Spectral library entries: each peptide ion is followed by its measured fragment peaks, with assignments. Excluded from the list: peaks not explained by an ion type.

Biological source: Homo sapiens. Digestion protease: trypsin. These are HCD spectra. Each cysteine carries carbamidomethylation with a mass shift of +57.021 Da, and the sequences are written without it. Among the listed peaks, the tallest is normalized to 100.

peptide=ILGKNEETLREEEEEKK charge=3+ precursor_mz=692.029
<peaks>
(129.102, 100) "y1-H2O";
(130.086, 19) "y1-NH3";
(147.113, 35) "y1";
(199.180, 64) "a2";
(227.175, 18) "b2";
(258.144, 7) "y4-H2O 2+";
(275.207, 28) "y2";
(404.249, 7) "y3";
(616.637, 12) "y15 3+";
(654.331, 19) "y16 3+";
(774.872, 10) "y12 2+";
(822.890, 7) "y13-H2O 2+";
(823.385, 10) "y13-NH3 2+";
(831.893, 43) "y13 2+";
(895.942, 8) "y14 2+";
(915.451, 7) "y15-H2O 2+";
(915.944, 13) "y15-NH3 2+";
(924.451, 72) "y15 2+";
(980.991, 19) "y16 2+"
</peaks>
Assignment confidence: 99%

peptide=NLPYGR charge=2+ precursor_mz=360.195
<peaks>
(136.075, 4) "immonium Y";
(158.092, 3) "y1-NH3";
(175.119, 14) "y1";
(200.139, 58) "a2";
(228.134, 6) "b2";
(232.140, 5) "y2";
(233.127, 7) "internal PY-CO";
(246.631, 21) "y4 2+";
(261.123, 4) "internal PY";
(378.175, 2) "y3-NH3";
(395.203, 19) "y3";
(474.245, 4) "y4-H2O";
(475.230, 5) "y4-NH3";
(492.255, 100) "y4";
(605.340, 2) "y5"
</peaks>
Assignment confidence: 99%

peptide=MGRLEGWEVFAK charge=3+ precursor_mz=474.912
<peaks>
(102.055, 33) "immonium E";
(104.053, 95) "immonium M";
(120.081, 100) "immonium F";
(129.102, 87) "y1-H2O";
(130.086, 61) "y1-NH3";
(147.113, 100) "y1";
(159.092, 97) "immonium W";
(183.113, 15) "y3 2+";
(200.139, 16) "y2-H2O";
(201.123, 22) "y2-NH3";
(218.150, 85) "y2";
(229.119, 18) "internal EV";
(345.171, 16) "b3";
(365.219, 74) "y3";
(464.288, 64) "y4";
(575.321, 18) "y5-H2O";
(587.297, 35) "b5";
(593.329, 72) "y5";
(644.318, 65) "b6";
(646.342, 98) "y11 2+";
(802.399, 24) "a7";
(830.391, 38) "b7";
(959.437, 22) "b8"
</peaks>
Assignment confidence: 99%

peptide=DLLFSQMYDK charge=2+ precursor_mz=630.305
<peaks>
(120.080, 13) "immonium F";
(129.102, 7) "y1-H2O";
(130.086, 4) "y1-NH3";
(136.075, 5) "immonium Y";
(147.113, 8) "y1";
(201.123, 100) "a2";
(216.097, 13) "internal SQ";
(229.118, 52) "b2";
(233.164, 10) "internal LF-CO";
(244.129, 2) "y2-H2O";
(261.159, 5) "internal LF";
(262.139, 14) "y2";
(279.097, 2) "internal YD";
(342.202, 9) "b3";
(345.155, 6) "internal FSQ-H2O";
(347.138, 9) "internal SQM";
(363.166, 10) "internal FSQ";
(410.137, 3) "internal MYD";
(425.202, 19) "y3";
(494.205, 5) "internal FSQM";
(538.196, 2) "internal QMYD";
(556.243, 17) "y4";
(666.290, 2) "y5-H2O";
(667.273, 5) "y5-NH3";
(684.301, 5) "y5";
(771.333, 34) "y6";
(900.390, 3) "y7-H2O";
(918.401, 32) "y7";
(1031.484, 11) "y8"
</peaks>
Assignment confidence: 99%